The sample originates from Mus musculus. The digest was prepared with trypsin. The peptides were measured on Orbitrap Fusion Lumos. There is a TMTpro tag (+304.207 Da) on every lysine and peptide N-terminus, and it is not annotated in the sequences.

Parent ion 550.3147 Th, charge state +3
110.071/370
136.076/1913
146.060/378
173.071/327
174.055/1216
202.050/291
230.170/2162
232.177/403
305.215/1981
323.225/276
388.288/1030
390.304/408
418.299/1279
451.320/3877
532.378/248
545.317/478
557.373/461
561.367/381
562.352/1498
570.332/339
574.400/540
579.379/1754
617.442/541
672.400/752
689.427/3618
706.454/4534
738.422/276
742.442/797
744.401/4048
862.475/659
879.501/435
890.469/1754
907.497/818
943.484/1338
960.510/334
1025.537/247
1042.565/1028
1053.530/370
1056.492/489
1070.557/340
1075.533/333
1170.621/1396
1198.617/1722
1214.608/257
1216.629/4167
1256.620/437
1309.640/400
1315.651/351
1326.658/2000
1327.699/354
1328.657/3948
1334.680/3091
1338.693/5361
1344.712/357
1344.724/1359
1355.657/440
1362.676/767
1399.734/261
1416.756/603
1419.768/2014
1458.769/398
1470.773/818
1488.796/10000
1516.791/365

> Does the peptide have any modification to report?
Yes, namely dioxidation on W4.

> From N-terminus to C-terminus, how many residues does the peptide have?
Length: 7 residues.

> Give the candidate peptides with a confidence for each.
- IRDW(+31.99)YQK (confidence 90%)

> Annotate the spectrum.
  451.320 y1
  689.427 b3
  305.215 whole tag
  136.076 Y immonium
  579.379 y2
  890.469 b4-NH3
  1198.617 b6
  562.352 y2-NH3
  1170.621 a6
  943.484 y4-NH3
  418.299 b1
  1042.565 a5
  907.497 b4
  742.442 y3
  672.400 b3-NH3
  574.400 b2
  557.373 b2-NH3
  879.501 a4
  390.304 a1
  561.367 y2-H2O
  1053.530 b5-NH3
  1070.557 b5
  960.510 y4
  1075.533 y5
  1214.608 y6-NH3

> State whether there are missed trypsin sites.
1; cleavage was missed after R2.

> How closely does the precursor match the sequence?
With a calculated m/z of 550.3149, the error comes to -0.4 ppm.